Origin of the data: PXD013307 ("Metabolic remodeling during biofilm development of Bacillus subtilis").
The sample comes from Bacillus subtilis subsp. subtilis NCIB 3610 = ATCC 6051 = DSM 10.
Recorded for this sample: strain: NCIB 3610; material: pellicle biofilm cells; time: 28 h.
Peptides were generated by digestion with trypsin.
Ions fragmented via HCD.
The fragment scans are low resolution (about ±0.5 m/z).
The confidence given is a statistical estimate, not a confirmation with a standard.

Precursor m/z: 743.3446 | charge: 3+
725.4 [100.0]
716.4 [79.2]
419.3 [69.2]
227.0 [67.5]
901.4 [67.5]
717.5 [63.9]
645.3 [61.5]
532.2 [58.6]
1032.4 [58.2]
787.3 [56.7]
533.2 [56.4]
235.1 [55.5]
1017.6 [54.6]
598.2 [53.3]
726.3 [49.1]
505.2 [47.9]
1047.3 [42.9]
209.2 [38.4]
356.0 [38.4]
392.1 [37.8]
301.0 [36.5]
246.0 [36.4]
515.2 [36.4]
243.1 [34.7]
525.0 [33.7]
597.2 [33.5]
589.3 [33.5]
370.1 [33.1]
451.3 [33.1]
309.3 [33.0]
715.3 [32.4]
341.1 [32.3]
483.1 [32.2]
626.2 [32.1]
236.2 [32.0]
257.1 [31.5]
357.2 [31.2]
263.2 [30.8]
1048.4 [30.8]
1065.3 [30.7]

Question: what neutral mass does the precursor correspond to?
2227.012 Da, from (m/z − 1.00728) × 3.

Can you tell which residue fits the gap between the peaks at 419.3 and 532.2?
A difference of 112.9 is observed; it matches leucine or isoleucine (L/I), residue mass 113.1.

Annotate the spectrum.
| m/z | ion |
|---|---|
| 419.3 | y4 |
| 532.2 | y5 |
| 645.3 | y6 |
| 716.4 | y7 |
| 787.3 | y8 |
| 901.4 | y9 |
| 1032.4 | y10 |
| 626.2 | y12++ |
| 227.0 | b2 |
| 1065.3 | b10 |

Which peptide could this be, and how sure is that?
EPGANM[Oxidation]FTNSMMNAALINASK (0.98)

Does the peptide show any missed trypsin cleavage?
Count: 0.

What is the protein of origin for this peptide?
NADPH-dependent reductase BacG (bacG, P39644), residues 146 to 166.

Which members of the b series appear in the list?
b2 and b10.